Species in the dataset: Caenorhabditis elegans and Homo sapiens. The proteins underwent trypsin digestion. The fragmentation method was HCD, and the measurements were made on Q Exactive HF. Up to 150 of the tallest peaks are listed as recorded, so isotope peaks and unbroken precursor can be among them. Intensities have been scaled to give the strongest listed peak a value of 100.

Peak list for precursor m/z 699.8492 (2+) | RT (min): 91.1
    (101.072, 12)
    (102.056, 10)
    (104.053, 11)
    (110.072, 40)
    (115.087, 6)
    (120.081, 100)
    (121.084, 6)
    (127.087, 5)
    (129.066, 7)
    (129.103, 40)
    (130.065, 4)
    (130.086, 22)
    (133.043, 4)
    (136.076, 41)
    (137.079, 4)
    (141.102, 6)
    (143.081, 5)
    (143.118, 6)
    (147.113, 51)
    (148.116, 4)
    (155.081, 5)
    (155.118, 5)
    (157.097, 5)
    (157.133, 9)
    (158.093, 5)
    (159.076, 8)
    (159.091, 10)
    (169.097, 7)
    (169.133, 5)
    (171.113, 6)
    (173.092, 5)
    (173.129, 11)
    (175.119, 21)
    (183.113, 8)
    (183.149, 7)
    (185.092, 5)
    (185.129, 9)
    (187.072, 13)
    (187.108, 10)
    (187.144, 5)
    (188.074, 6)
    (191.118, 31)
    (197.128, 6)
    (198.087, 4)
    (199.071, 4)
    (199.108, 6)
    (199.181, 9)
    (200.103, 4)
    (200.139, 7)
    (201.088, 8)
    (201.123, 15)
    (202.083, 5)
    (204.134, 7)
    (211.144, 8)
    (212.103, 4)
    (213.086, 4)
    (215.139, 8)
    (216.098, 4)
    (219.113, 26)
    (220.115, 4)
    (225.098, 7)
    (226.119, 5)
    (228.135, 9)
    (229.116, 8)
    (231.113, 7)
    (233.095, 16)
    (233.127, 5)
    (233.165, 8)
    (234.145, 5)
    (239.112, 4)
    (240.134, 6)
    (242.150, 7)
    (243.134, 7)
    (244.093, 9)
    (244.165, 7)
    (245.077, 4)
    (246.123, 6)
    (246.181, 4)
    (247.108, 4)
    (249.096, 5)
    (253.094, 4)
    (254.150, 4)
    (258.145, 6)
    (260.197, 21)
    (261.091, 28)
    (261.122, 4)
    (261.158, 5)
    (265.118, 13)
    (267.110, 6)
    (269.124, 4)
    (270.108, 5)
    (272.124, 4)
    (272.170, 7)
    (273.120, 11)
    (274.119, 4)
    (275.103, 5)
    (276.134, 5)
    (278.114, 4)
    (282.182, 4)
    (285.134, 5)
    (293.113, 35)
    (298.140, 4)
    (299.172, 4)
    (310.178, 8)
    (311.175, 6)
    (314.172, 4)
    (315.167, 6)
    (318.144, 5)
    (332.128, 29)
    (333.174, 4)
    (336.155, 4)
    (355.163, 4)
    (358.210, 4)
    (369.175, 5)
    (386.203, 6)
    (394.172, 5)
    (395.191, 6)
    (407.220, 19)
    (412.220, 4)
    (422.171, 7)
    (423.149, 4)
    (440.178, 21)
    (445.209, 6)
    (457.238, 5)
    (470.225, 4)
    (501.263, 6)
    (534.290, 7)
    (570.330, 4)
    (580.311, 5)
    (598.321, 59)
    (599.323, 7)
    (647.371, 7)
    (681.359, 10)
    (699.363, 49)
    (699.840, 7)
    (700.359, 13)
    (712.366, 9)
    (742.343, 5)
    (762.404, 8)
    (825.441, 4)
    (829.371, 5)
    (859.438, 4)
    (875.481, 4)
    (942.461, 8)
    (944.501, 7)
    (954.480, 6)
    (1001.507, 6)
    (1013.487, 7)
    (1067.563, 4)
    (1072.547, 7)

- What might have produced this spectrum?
  #1 MEALELNPPAEGK 99%

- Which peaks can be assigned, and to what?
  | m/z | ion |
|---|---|
| 102.056 | imm E |
| 104.053 | imm M |
| 129.103 | y(1)-18 |
| 130.086 | y(1)-17 |
| 147.113 | y(1) |
| 148.116 | y(1) iso1 |
| 187.108 | y(2)-17 |
| 204.134 | y(2) |
| 233.095 | a(2) |
| 261.091 | b(2) |
| 298.140 | internal PAE |
| 314.172 | internal EAL |
| 315.167 | y(3)-18 |
| 332.128 | b(3) |
| 333.174 | y(3) |
| 355.163 | internal PAEG |
| 386.203 | y(4)-18 |
| 395.191 | internal PPAE |
| 445.209 | b(4) |
| 501.263 | y(5) |
| 534.290 | y(10)^2 |
| 580.311 | y(6)-18 |
| 598.321 | y(6) |
| 599.323 | y(6) iso1 |
| 712.366 | y(7) |
| 825.441 | y(8) |
| 954.480 | y(9) |
| 1067.563 | y(10) |

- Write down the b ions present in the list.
  b2, b3 and b4.

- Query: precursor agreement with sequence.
  The deviation from the calculated m/z of 699.8503 is -1.6 ppm.

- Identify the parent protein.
  Serine/threonine-protein phosphatase 2A regulatory subunit pptr-1 (pptr-1, O18178, Caenorhabditis elegans), residues 475 to 487.

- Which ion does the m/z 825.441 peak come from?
  m/z 825.441, ion y(8), the last 8 residues (LNPPAEGK), charge 1+.